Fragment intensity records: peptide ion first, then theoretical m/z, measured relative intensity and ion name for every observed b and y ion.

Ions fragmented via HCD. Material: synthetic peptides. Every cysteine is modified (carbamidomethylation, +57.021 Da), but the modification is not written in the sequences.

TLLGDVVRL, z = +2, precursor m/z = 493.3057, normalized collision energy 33
BEGIN PEAKS
	215.139|37 b2
	288.203|2 y2
	328.223|1 b3
	386.240|1 y7²⁺
	387.271|4 y3
	427.758|1 b8²⁺
	486.340|16 y4
	601.367|9 y5
	658.388|73 y6
	771.472|100 y7
	884.556|2 y8
END PEAKS

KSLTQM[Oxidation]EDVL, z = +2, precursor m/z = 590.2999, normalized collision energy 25
BEGIN PEAKS
	132.102|40 y1
	216.134|3 b2
	231.170|19 y2
	329.218|10 b3
	346.197|1 y3
	353.184|3 b6²⁺
	417.705|6 b7²⁺
	430.266|9 b4
	475.218|88 b8²⁺
	524.753|23 b9²⁺
	558.325|10 b5
	622.275|2 y5
	705.360|9 b6
	750.334|2 y6
	834.403|12 b7
	851.382|2 y7
	949.430|100 b8
	1048.498|61 b9
END PEAKS

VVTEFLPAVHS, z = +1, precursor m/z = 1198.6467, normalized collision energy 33
BEGIN PEAKS
	199.144|12 b2
	243.109|74 y2
	300.192|9 b3
	342.177|18 y3
	413.214|4 y4
	429.234|27 b4
	510.267|100 y5
	576.303|21 b5
	623.351|12 y6
	689.387|10 b6
	770.420|3 y7
	857.477|4 b8
	956.545|2 b9
	1000.510|2 y9
	1093.604|3 b10
END PEAKS

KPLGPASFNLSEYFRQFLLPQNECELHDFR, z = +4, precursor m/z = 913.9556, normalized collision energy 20
BEGIN PEAKS
	226.155|1 b2
	322.187|1 y2
	437.214|1 y3
	488.719|1 y7²⁺
	513.293|1 b10²⁺
	553.240|1 y8²⁺
	574.273|1 y4
	610.262|1 y9²⁺
	722.817|1 y11²⁺
	779.359|1 y12²⁺
	804.723|1 y18³⁺
	893.131|1 b23³⁺
	914.443|100 y21³⁺
	918.476|1 b16²⁺
	976.431|1 y7
	992.010|1 b17²⁺
	1048.552|1 b18²⁺
	1072.869|1 b27³⁺
	1105.094|2 b19²⁺
	1111.212|1 b28³⁺
	1175.573|1 y29³⁺
	1217.650|1 b21²⁺
	1219.516|1 y9
	1444.627|1 y11
END PEAKS

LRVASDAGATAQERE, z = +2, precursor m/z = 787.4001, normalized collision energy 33
BEGIN PEAKS
	148.060|2 y1
	270.192|14 b2
	304.162|19 y2
	369.261|3 b3
	433.204|5 y3
	440.298|4 b4
	471.754|4 b10²⁺
	527.330|3 b5
	561.263|5 y4
	632.300|5 y5
	642.357|100 b6
	713.394|7 b7
	713.873|27 b14²⁺
	730.858|6 y14²⁺
	733.348|7 y6
	770.416|8 b8
	804.385|6 y7
	841.453|12 b9
	861.406|17 y8
	932.443|89 y9
	942.500|10 b10
	1013.537|13 b11
	1047.470|9 y10
	1134.502|15 y11
	1141.596|9 b12
	1205.539|21 y12
	1270.639|13 b13
	1304.608|28 y13
END PEAKS

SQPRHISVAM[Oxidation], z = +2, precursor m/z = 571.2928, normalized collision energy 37
BEGIN PEAKS
	166.053|100 y1
	216.098|18 b2
	237.090|47 y2
	360.201|7 b6²⁺
	403.717|24 b7²⁺
	453.251|4 b8²⁺
	469.252|6 b4
	606.311|16 b5
	719.395|7 b6
	806.427|12 b7
	905.495|12 b8
	926.488|8 y8
	976.532|11 b9
END PEAKS

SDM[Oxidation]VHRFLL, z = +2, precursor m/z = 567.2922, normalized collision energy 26
BEGIN PEAKS
	132.102|3 y1
	203.066|4 b2
	245.186|7 y2
	343.211|2 y5²⁺
	350.102|23 b3
	371.669|7 b6²⁺
	392.254|2 y3
	392.745|2 y6²⁺
	445.203|55 b7²⁺
	449.170|5 b4
	466.263|35 y7²⁺
	501.745|100 b8²⁺
	523.776|8 y8²⁺
	548.355|34 y4
	586.229|15 b5
	685.414|50 y5
	742.330|14 b6
	784.483|19 y6
	889.398|10 b7
	931.518|4 y7
	1002.483|3 b8
END PEAKS

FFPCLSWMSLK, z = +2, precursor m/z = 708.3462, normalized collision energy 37
BEGIN PEAKS
	147.113|100 y1
	347.229|96 y3
	478.269|50 y4
	561.278|80 y9²⁺
	664.349|77 y5
	751.381|70 y6
	864.465|60 y7
	1024.495|82 y8
	1121.548|91 y9
END PEAKS

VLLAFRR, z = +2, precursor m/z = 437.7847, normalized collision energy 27
BEGIN PEAKS
	175.119|82 y1
	213.160|100 b2
	275.166|10 y4²⁺
	326.244|14 b3
	331.220|5 y2
	331.708|81 y5²⁺
	388.250|92 y6²⁺
	397.281|3 b4
	478.288|17 y3
	549.326|43 y4
	662.410|87 y5
	700.450|37 b6
	775.494|15 y6
END PEAKS

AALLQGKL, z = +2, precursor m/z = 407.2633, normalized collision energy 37
BEGIN PEAKS
	132.102|10 y1
	143.081|87 b2
	256.166|45 b3
	260.197|58 y2
	279.684|3 y5²⁺
	317.218|100 y3
	369.250|2 b4
	445.277|55 y4
	558.361|58 y5
	671.445|14 y6
	742.482|6 y7
END PEAKS